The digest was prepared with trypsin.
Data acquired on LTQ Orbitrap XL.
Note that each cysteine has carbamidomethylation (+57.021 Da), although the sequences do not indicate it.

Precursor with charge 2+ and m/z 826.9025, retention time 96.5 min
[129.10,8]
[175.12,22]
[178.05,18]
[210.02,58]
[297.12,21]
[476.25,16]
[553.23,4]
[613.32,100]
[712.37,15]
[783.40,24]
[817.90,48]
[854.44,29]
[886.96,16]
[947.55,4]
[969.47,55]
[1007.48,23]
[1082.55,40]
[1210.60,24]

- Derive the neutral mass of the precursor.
  Computed: 1651.790 Da. Method: (m/z − 1.00728) × 2.

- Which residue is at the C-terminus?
  Arginine, R.

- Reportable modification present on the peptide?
  No, nothing to report.

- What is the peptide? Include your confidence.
  EGQQQIDAAVHSVDR
Probability: 0.99
Alternative assignments: -

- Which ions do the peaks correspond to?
  175.12 y1 | 297.12 b3-H2O | 476.25 y4 | 553.23 b5-H2O | 712.37 y6 | 783.40 y7 | 817.90 p-H2O(2+) | 854.44 y8 | 969.47 y9 | 1082.55 y10 | 1210.60 y11

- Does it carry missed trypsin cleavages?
  None were missed.

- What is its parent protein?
  Methyl-accepting chemotaxis transducer (PP_0584, Q88QB0), residues 441 to 455.

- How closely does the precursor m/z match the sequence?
  Theoretical m/z 826.9030; mass error -0.6 ppm.

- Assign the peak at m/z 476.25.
  m/z 476.25 corresponds to y4, i.e. the last 4 residues (SVDR), charge 1+.